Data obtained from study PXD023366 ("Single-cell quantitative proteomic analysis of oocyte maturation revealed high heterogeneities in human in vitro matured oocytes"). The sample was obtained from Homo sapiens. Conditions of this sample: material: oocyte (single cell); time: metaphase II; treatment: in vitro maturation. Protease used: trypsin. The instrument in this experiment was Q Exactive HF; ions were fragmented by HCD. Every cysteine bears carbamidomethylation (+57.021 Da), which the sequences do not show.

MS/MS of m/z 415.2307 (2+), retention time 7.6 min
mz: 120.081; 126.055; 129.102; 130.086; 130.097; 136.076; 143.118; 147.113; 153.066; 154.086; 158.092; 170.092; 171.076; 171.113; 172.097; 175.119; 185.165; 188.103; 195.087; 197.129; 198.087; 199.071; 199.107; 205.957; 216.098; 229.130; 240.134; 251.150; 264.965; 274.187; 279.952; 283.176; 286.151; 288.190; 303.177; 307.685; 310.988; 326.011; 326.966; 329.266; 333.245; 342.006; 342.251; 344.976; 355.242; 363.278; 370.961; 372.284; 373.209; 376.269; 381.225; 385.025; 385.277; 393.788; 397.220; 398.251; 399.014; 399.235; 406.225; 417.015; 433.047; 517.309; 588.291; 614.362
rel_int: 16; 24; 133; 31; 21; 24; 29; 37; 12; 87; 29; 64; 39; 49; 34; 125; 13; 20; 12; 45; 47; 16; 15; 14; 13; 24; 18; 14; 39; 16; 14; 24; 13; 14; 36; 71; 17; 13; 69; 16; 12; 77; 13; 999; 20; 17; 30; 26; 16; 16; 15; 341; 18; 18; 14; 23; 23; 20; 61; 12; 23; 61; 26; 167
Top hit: QSPTLQR
Match probability: 0.95
Other candidates: none close
PTMs: none
Molecular formula: C34H60N12O12
Bond coverage: 4 of 6
Source protein: Ubiquitin carboxyl-terminal hydrolase 14 (USP14, P54578)
Taxon: Homo sapiens
Annotation: y(5) (614.362) | y(1) (175.119) | y(5)²⁺ (307.685) | y(4) (517.309) | parent-H2O²⁺ (406.225) | b(2)-H2O (198.087) | y(2) (303.177) | y(1)-NH3 (158.092) | y(3)-H2O (398.251) | y(3)-NH3 (399.235) | a(2) (188.103) | b(2)-NH3 (199.071) | y(2)-NH3 (286.151) | b(2) (216.098)